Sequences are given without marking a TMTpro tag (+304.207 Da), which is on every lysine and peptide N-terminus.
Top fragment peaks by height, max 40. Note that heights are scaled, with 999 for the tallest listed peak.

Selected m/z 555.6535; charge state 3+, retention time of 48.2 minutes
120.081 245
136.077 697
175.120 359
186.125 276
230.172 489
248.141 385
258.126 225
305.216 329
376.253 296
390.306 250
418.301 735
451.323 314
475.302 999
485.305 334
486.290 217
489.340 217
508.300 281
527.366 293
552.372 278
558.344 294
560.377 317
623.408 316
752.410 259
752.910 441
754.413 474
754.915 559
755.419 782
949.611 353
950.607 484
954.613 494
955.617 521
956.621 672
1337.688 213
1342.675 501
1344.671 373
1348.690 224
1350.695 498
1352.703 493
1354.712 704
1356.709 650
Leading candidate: TKYNFNNR
Confidence: 90%
Other possibilities: none
Modified residues: only the fixed ones | Matched intensity: 11% | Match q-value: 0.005 | Stretches of unproven order: T1-N4, F5-N7
Marked peaks:
120.081 245 F immonium
136.077 697 Y immonium
175.120 359 y1
186.125 276 unassigned
230.172 489 unassigned
248.141 385 unassigned
258.126 225 unassigned
305.216 329 tag ion
376.253 296 unassigned
390.306 250 unassigned
418.301 735 unassigned
451.323 314 unassigned
475.302 999 unassigned
485.305 334 unassigned
486.290 217 unassigned
489.340 217 unassigned
508.300 281 unassigned
527.366 293 unassigned
552.372 278 unassigned
558.344 294 b4++
560.377 317 unassigned
623.408 316 unassigned
752.410 259 unassigned
752.910 441 unassigned
754.413 474 unassigned
754.915 559 unassigned
755.419 782 unassigned
949.611 353 unassigned
950.607 484 unassigned
954.613 494 unassigned
955.617 521 unassigned
956.621 672 unassigned
1337.688 213 unassigned
1342.675 501 unassigned
1344.671 373 unassigned
1348.690 224 unassigned
1350.695 498 unassigned
1352.703 493 unassigned
1354.712 704 unassigned
1356.709 650 unassigned

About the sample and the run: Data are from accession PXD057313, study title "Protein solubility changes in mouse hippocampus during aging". This sample is of Mus musculus origin. Conditions of this sample: run type: fraction series; material: hippocampus; fraction: 10. Enzymatic digestion was performed using trypsin. Acquired on Orbitrap Exploris 480 with HCD.